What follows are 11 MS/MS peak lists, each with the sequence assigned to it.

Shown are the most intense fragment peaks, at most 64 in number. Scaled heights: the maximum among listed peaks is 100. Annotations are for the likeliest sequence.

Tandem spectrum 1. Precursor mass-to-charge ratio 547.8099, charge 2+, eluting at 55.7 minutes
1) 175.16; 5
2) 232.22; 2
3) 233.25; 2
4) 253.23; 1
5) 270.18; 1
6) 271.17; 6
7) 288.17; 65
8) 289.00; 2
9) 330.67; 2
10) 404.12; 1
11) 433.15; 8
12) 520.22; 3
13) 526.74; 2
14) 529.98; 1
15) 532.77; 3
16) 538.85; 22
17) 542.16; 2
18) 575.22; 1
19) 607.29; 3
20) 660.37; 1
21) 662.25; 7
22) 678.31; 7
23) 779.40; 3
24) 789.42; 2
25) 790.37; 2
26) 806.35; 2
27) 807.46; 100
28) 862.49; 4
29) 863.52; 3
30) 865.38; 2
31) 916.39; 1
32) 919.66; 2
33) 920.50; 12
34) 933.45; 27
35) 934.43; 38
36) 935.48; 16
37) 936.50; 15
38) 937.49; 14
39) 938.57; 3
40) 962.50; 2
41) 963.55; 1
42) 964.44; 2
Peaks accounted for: y1 +R (175.16) | y2 +L (288.17) | y6 (662.25) | b1 +(tmtpro)-Q (433.15) | b2 +S (520.22) | b3 +S (607.29) | b4 +A (678.31) | b5 +E (807.46) | b6 +L (920.50) | y2-NH3 (271.17) | b4-H2O (660.37) | b5-NH3 (790.37) | a5 (779.40) | parent-H2O^2 (538.85)
Top candidate: (tmtpro)-QSSAELR (confidence 0.99)
Monoisotopic mass: 1093.6052 Da; Bond coverage: 6 of 6; From protein: DNA-directed RNA polymerase II subunit GRINL1A (Polr2m, Q6P6I6); Precursor neutral mass: 1093.605 Da; Residues whose order the peaks leave open: none

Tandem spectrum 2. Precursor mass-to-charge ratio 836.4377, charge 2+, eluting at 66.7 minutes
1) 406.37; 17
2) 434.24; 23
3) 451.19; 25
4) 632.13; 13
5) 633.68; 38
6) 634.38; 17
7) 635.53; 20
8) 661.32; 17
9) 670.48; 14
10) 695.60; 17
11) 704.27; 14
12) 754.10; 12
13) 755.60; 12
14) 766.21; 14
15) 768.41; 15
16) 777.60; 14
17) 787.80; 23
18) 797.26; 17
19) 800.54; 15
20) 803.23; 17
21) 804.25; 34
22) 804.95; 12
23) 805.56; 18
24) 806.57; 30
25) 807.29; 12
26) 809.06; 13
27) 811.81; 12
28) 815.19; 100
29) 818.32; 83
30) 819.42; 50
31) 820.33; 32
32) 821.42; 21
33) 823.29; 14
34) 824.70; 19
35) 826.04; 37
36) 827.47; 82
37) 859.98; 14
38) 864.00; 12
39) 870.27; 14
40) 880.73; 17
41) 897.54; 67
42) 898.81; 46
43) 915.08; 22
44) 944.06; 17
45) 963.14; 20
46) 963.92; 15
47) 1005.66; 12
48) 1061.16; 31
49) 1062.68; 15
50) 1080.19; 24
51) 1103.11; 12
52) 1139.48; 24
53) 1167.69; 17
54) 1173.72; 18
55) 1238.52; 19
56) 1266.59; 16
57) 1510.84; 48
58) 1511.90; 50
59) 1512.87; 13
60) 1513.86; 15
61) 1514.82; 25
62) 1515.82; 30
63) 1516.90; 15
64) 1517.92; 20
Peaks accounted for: y1 +K(tmtpro) (451.19) | y4 +GEE (766.21) | y8 (1167.69) | y9 +A (1238.52) | b1 +(tmtpro)-E (434.24) | b3 +AE (634.38) | a1 (406.37) | parent-H2O^2 (827.47)
Top candidate: (tmtpro)-EAEQGSGEEK(tmtpro) (confidence 0.90)
Monoisotopic mass: 1670.8608 Da; Bond coverage: 5 of 9; From protein: ATP-binding cassette sub-family F member 1 (Abcf1, Q6P542); Precursor neutral mass: 1670.861 Da; Residues whose order the peaks leave open: Q4-S6, G7-E9

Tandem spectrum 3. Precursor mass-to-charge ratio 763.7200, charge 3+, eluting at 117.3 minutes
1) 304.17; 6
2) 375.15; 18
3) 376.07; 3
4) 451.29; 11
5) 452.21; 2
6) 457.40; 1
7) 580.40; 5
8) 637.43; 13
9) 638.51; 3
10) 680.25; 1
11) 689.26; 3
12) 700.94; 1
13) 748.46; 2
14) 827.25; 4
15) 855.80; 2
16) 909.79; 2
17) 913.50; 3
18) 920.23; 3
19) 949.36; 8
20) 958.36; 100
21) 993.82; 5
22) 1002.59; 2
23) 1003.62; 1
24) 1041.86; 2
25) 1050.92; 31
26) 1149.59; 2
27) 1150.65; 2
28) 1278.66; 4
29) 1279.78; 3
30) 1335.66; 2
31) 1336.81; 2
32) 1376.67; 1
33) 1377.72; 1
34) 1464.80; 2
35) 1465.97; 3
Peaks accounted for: y1 +K(tmtpro) (451.29) | y2 +E (580.40) | y3 +G (637.43) | y5 +FE (913.50) | y14^2 (958.36) | y15^2 +A (993.82) | y16^2 +N (1050.92) | b2 +(ac)-M(ox)N (304.17) | b3 +A (375.15) | b12 (1376.67) | b14^2 +FE (827.25) | b16^2 +GE (920.23) | y14-H2O^2 or y14-NH3^2 (949.36) | b3 13C (376.07) | y1 13C (452.21) | y3 13C (638.51) | b12 13C (1377.72)
Top candidate: (ac)-M(ox)NAPPAFESFLLFEGEK(tmtpro) (confidence 0.99)
Monoisotopic mass: 2288.1360 Da; Bond coverage: 7 of 16; From protein: DNA-directed RNA polymerase II subunit RPB11 (Polr2j, O08740); Precursor neutral mass: 2288.138 Da; Residues whose order the peaks leave open: P4-L12, F13-E14

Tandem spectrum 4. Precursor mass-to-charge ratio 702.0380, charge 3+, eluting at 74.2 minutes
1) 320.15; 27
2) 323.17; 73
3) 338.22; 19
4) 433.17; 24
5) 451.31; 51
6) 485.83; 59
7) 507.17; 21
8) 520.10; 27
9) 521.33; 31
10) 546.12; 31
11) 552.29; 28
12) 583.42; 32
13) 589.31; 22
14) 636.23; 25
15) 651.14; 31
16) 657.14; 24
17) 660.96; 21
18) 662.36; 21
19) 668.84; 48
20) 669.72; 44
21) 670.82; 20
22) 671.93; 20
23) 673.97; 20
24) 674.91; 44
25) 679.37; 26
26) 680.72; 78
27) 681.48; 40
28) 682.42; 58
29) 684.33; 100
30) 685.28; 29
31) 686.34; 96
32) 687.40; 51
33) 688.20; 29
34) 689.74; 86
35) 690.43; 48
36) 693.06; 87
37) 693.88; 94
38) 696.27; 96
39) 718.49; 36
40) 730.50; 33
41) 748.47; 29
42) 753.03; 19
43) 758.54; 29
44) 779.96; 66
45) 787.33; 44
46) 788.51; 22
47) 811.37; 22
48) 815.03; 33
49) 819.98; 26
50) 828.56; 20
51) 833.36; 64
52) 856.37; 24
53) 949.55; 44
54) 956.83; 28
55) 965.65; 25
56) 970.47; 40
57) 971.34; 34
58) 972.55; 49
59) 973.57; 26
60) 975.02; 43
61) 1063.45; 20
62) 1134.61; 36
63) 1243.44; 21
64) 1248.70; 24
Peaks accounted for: y5 (589.31) | y6 +E (718.49) | y7 +D (833.36) | y8 +H (970.47) | y8^2 (485.83) | y9^2 +A (521.33) | b1 +(tmtpro)-Q (433.17) | b2 +S (520.10) | b4 +PL (730.50) | b5 +G (787.33) | b7 +FE (1063.45) | b8 +A (1134.61) | b9^2 +H (636.23) | b10^2 +D (693.88) | b11^2 +E (758.54) | b12^2 +I (815.03) | b15^2 +TVT (965.65) | b13-H2O^2 (856.37) | parent-H2O^3 (696.27) | b5 13C (788.51)
Top candidate: (tmtpro)-QSPLGFEAHDEITVTR (confidence 0.99)
Monoisotopic mass: 2103.0921 Da; Bond coverage: 11 of 15; From protein: Structural maintenance of chromosomes protein 2 (Smc2, Q8CG48); Precursor neutral mass: 2103.092 Da; Residues whose order the peaks leave open: P3-L4, F6-E7, T13-T15

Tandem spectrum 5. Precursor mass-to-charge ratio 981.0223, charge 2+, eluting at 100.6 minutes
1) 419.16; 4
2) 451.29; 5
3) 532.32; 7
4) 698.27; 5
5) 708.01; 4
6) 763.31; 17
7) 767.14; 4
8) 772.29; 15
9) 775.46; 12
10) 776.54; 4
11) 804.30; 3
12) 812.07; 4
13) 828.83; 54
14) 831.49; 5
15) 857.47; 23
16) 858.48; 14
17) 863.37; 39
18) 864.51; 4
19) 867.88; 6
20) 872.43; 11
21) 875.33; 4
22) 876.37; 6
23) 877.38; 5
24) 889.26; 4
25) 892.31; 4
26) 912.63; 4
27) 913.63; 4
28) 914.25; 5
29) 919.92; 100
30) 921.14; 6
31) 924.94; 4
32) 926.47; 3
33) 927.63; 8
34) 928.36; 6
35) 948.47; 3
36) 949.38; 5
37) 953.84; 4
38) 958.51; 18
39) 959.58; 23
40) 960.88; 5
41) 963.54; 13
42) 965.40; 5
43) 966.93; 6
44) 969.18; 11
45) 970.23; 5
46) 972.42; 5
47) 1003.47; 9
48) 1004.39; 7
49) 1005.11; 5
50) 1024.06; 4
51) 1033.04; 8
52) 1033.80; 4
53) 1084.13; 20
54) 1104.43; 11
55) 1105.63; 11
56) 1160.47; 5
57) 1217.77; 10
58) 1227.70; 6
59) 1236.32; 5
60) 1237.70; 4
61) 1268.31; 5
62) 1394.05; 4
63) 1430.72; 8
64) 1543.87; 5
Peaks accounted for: y9 (1003.47) | y10 +T (1104.43) | y11 +I (1217.77) | b2 +(tmtpro)-NL (532.32) | b5 +PDI (857.47) | b6 +T (958.51) | b5 13C (858.48)
Top candidate: (tmtpro)-NLPDITPQETEISLS (confidence 0.90)
Monoisotopic mass: 1960.0325 Da; Bond coverage: 4 of 14; From protein: tRNA (uracil-5-)-methyltransferase homolog A (Trmt2a, Q8BNV1); Precursor neutral mass: 1960.030 Da; Residues whose order the peaks leave open: N1-L2, P3-D4, P7-S15

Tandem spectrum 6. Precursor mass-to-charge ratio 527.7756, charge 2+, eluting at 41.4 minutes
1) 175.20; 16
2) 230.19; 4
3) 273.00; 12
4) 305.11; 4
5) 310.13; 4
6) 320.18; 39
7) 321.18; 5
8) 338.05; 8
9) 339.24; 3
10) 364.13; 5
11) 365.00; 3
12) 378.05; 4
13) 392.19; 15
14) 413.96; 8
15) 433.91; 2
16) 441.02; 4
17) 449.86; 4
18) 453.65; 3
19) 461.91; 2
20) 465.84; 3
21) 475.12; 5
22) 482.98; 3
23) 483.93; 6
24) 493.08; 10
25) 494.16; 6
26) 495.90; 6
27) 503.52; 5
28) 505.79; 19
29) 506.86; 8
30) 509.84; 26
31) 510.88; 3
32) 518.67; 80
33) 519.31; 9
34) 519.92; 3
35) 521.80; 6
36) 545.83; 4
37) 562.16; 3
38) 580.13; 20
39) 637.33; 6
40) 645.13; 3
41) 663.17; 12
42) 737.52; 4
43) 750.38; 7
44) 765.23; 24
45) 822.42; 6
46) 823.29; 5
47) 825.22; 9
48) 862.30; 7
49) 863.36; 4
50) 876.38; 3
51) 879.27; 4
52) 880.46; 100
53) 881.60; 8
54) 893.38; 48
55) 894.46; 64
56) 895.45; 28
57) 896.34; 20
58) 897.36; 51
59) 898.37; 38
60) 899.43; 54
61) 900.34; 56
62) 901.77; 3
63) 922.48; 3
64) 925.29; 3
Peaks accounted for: y1 +R (175.20) | y6 (663.17) | b1 +(tmtpro)-S (392.19) | b2 +T (493.08) | b3 +S (580.13) | b4 +G (637.33) | b5 +Q (765.23) | b6 +D (880.46) | y2-NH3 (273.00) | y6-H2O (645.13) | b6-H2O (862.30) | a1 (364.13) | parent-H2O^2 (518.67) | b6 13C (881.60)
Top candidate: (tmtpro)-STSGQDR (confidence 0.99)
Monoisotopic mass: 1053.5375 Da; Bond coverage: 6 of 6; From protein: Trinucleotide repeat-containing gene 6B protein (Tnrc6b, Q8BKI2); Precursor neutral mass: 1053.537 Da; Residues whose order the peaks leave open: none

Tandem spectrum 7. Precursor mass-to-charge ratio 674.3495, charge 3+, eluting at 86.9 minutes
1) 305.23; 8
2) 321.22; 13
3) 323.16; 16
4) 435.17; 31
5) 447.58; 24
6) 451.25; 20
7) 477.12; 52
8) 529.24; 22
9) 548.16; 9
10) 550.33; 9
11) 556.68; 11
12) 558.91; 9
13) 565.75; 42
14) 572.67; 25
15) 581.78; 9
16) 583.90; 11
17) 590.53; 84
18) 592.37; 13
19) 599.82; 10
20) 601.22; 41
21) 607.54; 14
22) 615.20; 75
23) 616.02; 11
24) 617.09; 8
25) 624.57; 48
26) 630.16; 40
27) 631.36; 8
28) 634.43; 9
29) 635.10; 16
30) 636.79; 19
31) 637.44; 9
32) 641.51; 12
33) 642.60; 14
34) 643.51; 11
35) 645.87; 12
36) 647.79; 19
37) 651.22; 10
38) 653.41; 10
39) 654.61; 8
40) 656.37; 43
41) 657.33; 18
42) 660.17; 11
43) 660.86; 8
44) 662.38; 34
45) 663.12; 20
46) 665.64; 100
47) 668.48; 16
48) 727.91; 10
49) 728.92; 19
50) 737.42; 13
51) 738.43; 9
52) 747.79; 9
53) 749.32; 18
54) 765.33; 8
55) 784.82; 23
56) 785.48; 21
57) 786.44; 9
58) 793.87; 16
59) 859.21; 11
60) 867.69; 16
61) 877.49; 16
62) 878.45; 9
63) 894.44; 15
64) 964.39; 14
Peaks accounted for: y3 +FLR (435.17) | y4 +I (548.16) | y6 +NS (749.32) | y8 +GA (877.49) | y9 +S (964.39) | b4 (765.33) | b5 +E (894.44) | b7^2 +YS (572.67) | b8^2 +G (601.22) | b9^2 +A (636.79) | b13^2 (867.69) | b11^2 or a4 (737.42) | parent-H2O^3 (668.48) | y8 13C (878.45)
Top candidate: (tmtpro)-IAEM(ox)EYSGANSIFLR (confidence 0.99)
Monoisotopic mass: 2020.0260 Da; Bond coverage: 9 of 14; From protein: Bystin (Bysl, O54825); Precursor neutral mass: 2020.027 Da; Residues whose order the peaks leave open: I1-M4, N10-S11, L14-R15

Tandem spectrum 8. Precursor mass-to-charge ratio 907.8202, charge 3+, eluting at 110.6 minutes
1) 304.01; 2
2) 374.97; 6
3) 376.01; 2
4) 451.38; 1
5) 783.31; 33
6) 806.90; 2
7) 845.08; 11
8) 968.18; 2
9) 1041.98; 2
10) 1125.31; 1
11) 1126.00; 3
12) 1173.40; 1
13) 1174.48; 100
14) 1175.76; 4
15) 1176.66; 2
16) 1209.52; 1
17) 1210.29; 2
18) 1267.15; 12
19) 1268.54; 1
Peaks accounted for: y11^2 (968.18) | y14^2 +PAF (1126.00) | y15^2 +P (1174.48) | y15^3 (783.31) | y17^2 +NA (1267.15) | y17^3 (845.08) | b2 +(ac)-M(ox)N (304.01) | b3 +A (374.97) | b3 13C (376.01)
Top candidate: (ac)-M(ox)NAPPAFESFLLFEGEK(tmtpro)K(tmtpro) (confidence 0.90)
Monoisotopic mass: 2720.4381 Da; Bond coverage: 5 of 17; From protein: DNA-directed RNA polymerase II subunit RPB11 (Polr2j, O08740); Precursor neutral mass: 2720.439 Da; Residues whose order the peaks leave open: P5-F7, E8-K18

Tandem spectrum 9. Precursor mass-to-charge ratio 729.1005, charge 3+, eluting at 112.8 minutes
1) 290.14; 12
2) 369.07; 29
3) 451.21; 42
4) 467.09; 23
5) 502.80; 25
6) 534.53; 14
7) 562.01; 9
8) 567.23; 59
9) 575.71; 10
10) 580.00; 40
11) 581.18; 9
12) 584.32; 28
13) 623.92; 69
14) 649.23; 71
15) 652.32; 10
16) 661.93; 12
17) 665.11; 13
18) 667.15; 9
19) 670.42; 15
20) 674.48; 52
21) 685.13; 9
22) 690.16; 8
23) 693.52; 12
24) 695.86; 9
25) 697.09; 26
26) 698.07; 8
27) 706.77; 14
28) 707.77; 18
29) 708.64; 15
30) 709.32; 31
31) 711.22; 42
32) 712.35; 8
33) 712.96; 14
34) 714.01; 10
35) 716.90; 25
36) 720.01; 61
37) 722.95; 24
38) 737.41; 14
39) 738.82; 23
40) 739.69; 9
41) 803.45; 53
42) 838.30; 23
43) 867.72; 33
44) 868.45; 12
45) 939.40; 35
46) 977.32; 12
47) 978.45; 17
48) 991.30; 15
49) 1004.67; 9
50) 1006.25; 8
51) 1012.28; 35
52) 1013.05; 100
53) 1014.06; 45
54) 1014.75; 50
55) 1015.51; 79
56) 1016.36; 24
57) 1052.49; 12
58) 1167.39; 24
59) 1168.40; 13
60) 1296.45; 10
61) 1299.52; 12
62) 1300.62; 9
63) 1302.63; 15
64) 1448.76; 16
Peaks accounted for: y1 +K(tmtpro) (451.21) | y2 +E (580.00) | y3 +E (709.32) | y4 +E (838.30) | y5 +T (939.40) | y6 +L (1052.49) | y10 (1448.76) | b1 +(tmtpro)-K(tmtpro) (737.41) | b4 +PVA (1004.67) | b4^2 (502.80) | b5^2 +E (567.23) | b6^2 +L (623.92) | b7^2 +T (674.48) | b8^2 +E (738.82) | b9^2 +E (803.45) | b10^2 +E (867.72) | y2 13C (581.18)
Top candidate: (tmtpro)-K(tmtpro)PVAELTEEEK(tmtpro) (confidence 0.99)
Monoisotopic mass: 2184.2823 Da; Bond coverage: 8 of 10; From protein: Small ribosomal subunit protein uS7m (Mrps7, Q80X85); Precursor neutral mass: 2184.280 Da; Residues whose order the peaks leave open: P2-A4

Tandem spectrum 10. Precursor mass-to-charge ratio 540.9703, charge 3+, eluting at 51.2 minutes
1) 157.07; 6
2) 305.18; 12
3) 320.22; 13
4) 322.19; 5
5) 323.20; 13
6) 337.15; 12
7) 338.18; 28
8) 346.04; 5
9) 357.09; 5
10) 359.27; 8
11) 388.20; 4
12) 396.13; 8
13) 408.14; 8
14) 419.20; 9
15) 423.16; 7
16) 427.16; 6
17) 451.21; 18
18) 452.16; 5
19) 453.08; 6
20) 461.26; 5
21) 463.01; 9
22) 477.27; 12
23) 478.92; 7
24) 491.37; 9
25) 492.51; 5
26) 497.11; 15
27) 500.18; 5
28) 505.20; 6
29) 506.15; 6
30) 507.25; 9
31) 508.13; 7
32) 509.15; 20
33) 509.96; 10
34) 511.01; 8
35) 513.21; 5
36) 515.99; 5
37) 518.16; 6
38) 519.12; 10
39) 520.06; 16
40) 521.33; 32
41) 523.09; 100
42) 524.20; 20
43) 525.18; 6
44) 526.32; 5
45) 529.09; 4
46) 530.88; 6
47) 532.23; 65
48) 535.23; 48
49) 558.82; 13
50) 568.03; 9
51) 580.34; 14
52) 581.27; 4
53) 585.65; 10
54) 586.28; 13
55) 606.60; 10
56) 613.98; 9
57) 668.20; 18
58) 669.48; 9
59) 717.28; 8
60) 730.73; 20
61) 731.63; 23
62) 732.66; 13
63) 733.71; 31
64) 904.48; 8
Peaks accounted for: y1 +K(tmtpro) (451.21) | y2 +E (580.34) | y3 +H (717.28) | y3^2 (359.27) | y4^2 +Q (423.16) | b2 +(tmtpro)-TN (520.06) | b5 +QQQ (904.48) | b6^2 +H (521.33) | b7^2 +E (585.65) | parent-H2O^3 (535.23) | y1 13C (452.16) | y2 13C (581.27)
Top candidate: (tmtpro)-TNQQQHEK(tmtpro) (confidence 0.98)
Monoisotopic mass: 1619.8877 Da; Bond coverage: 5 of 7; From protein: PAX3- and PAX7-binding protein 1 (Paxbp1, P58501); Precursor neutral mass: 1619.889 Da; Residues whose order the peaks leave open: T1-N2

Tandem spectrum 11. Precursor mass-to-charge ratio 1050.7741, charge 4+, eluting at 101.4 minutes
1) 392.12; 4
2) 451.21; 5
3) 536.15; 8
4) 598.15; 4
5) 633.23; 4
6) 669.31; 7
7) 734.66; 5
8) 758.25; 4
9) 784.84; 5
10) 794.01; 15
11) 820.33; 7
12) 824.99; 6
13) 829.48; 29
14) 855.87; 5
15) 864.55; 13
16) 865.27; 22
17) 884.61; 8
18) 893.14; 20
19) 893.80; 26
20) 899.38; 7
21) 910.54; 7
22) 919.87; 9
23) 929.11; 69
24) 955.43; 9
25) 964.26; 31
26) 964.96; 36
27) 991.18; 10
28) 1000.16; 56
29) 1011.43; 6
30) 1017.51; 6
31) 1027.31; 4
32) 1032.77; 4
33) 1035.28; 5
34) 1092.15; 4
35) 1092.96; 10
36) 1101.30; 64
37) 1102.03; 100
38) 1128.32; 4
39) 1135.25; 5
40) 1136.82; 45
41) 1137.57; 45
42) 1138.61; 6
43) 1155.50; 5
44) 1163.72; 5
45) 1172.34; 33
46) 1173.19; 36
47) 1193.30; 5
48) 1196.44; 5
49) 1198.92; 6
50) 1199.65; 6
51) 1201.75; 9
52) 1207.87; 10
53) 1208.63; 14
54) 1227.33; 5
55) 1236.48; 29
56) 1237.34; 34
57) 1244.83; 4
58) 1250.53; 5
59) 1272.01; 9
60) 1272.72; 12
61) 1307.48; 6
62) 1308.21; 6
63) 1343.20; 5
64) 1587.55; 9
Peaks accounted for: y3 +AM(ox)K(tmtpro) (669.31) | y5 +TE (899.38) | y17^2 (1017.51) | y19^2 +PA (1102.03) | y20^2 +A (1136.82) | y21^2 +A (1172.34) | y22^2 +A (1207.87) | y23^3 +G (824.99) | y24^2 +A (1272.01) | y26^2 +AA (1343.20) | y33^3 (1092.96) | b1 +(tmtpro)-S (392.12) | b3 +SG (536.15) | b4 +P (633.23) | b8 (1011.43) | b10 +GS (1155.50) | b15^2 (794.01) | b16^2 +A (829.48) | b17^2 +A (865.27) | b19^2 +GA (929.11) | b20^2 +A (964.96) | b21^2 +A (1000.16) | b34^2 (1587.55) | y21-H2O^2 (1163.72) | b20-H2O^2 (955.43) | b21-H2O^2 (991.18) | y23^2 or y9-H2O (1236.48)
Top candidate: (tmtpro)-SSGPPPPSGSSGSEAAAGAAAPASQHPATGTGAVQTEAM(ox)K(tmtpro) (confidence 0.99)
Monoisotopic mass: 4199.0686 Da; Bond coverage: 18 of 39; Precursor neutral mass: 4199.067 Da; Residues whose order the peaks leave open: S2-G3, G9-S10, S11-E14, P22-A23, S24-V34, T36-E37, A38-K40

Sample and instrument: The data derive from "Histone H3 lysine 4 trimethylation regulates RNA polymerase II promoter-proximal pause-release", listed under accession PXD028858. Taxon: Mus musculus. The study asks how acute loss of H3K4me3, induced by auxin-triggered degradation of the SET1/COMPASS subunit DPY30 in mouse embryonic stem cells, affects RNA polymerase II transcription. In this dataset the RNA polymerase II interactome is compared between DMSO-treated (0 h) and auxin-treated (8 h) DPY30-mAID cells, using RNA polymerase II and IgG immunoprecipitations quantified together by TMTpro multiplexing. Recorded for this sample: strain: E14 embryonic stem cells, DPY30-mAID; material: cells; extract: immunoprecipitate; mixed conditions: vehicle (DMSO) 0 h and auxin 8 h; anti-RNA polymerase II and IgG control pull-downs. The peptides come from proteins digested with trypsin. Acquired on Orbitrap Fusion Lumos with CID. Fragments were measured at unit resolution, so match them within 0.5 m/z.